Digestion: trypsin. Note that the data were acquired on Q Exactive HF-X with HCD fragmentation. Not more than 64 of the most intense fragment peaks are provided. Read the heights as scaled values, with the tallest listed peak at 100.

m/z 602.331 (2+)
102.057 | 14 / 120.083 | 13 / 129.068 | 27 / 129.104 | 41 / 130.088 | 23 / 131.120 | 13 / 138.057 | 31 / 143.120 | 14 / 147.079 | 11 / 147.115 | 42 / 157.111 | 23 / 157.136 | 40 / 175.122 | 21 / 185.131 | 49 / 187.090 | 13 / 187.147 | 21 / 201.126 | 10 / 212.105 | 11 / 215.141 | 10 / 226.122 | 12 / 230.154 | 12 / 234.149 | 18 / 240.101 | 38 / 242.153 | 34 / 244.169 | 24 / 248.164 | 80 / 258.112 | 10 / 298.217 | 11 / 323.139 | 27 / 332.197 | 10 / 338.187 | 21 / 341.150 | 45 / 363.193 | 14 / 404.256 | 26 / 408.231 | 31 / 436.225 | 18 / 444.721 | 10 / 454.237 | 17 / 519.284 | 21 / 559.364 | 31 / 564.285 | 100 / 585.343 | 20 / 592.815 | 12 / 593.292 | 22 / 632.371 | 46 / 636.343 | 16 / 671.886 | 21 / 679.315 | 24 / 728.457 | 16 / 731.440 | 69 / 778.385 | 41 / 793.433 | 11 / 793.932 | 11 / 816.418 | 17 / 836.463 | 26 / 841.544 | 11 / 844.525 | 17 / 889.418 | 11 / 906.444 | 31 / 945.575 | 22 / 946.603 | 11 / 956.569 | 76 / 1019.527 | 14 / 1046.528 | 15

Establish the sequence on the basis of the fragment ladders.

Precursor: m/z 602.331; charge: 2+; neutral mass: 1202.647 Da.

Take water plus a proton (19.018) as the start and read the y series from the C-terminus:
y1 175.122: +156.104 = R
y2 338.187: +163.065 = Y
y4 564.285: +226.098 = a gap that could be E + P
y5 679.315: +115.030 = D
y6 778.385: +99.070 = V
y7 906.444: +128.059 = Q
y8 1019.527: +113.083 = L/I
The gap from the last y ion to the whole peptide (MH+) is 184.13, which corresponds to a gap that could be A + L/I

From a start of one proton (1.007), the b ions read from the N-terminal end:
b2 185.131: +184.124 = a gap that could be A + L/I
b3 298.217: +113.086 = L/I

Putting the steps together: [gap 184.124]LQVD[gap 226.098]YR. This is not a full sequence. Mass does not tell L from I, so L stands for either.

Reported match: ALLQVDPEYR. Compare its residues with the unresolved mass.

The gap of 184.124 is AL, calculated 184.121.
The gap of 226.098 is PE, calculated 226.095.
Its calculated mass is 1202.630 Da, and the precursor gives 1202.647.

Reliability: near certain
Ions assigned:
175.122 y1
338.187 y2
564.285 y4
679.315 y5
778.385 y6
906.444 y7
1019.527 y8
185.131 b2
298.217 b3
157.111 y1-H2O
889.418 y7-NH3
444.721 y7-H2O++
157.136 a2
102.057 imm E